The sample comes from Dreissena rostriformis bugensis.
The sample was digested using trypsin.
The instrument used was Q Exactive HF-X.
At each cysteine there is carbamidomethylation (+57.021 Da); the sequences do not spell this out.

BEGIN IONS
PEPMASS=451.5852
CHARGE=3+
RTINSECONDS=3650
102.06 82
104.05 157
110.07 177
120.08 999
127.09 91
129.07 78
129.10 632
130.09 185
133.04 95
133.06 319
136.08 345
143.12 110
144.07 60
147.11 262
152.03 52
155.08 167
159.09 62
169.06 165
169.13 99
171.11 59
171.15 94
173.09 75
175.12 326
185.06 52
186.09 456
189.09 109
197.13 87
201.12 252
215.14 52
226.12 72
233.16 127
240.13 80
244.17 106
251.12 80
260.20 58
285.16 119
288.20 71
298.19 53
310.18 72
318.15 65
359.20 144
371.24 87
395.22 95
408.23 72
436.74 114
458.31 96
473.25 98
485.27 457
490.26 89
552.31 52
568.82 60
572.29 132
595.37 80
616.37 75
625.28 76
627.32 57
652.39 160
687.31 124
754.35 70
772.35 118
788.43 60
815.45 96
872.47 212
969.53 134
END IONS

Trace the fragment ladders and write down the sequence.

Neutral mass 1351.734 Da (precursor m/z 451.5852, 3+).

y ions in order from the C-terminus, measured from water plus a proton (19.018):
y1 175.12: +156.10 = R
y2 288.20: +113.08 = L/I
y4 458.31: +170.11 = a gap consistent with A + V, or G + L/I
y5 595.37: +137.06 = H
y6 652.39: +57.02 = G
y7 815.45: +163.06 = Y
y8 872.47: +57.02 = G
y9 969.53: +97.06 = P
From the last y ion to the whole peptide (MH+): 383.21 = a gap, left open

From the N-terminus, the b series, with one proton (1.007) as its origin:
b2 186.09: +185.08 = a gap consistent with A + N, or G + Q
b3 285.16: +99.07 = V

The complement of y 969.53 lies 99.06 from b 285.16: V

What the steps support is (185.08 Da)VVPGYGH(170.11 Da)LR; they leave the rest open. Mass does not tell L from I, so L stands for either.

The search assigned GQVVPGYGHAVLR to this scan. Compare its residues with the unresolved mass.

GQ weighs 185.080, for the gap of 185.08.
AV weighs 170.106, for the gap of 170.11.
Peptide mass: 1351.736 Da (calculated).

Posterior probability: 99%
Peak assignments:
110.07  immonium H
136.08  immonium Y
169.06  b2-NH3
175.12  y1
186.09  b2
285.16  b3
288.20  y2
298.19  y5 2+
318.15  internal-PGY
408.23  y7 2+
436.74  y8 2+
458.31  y4
485.27  y9 2+
595.37  y5
652.39  y6
815.45  y7
872.47  y8
969.53  y9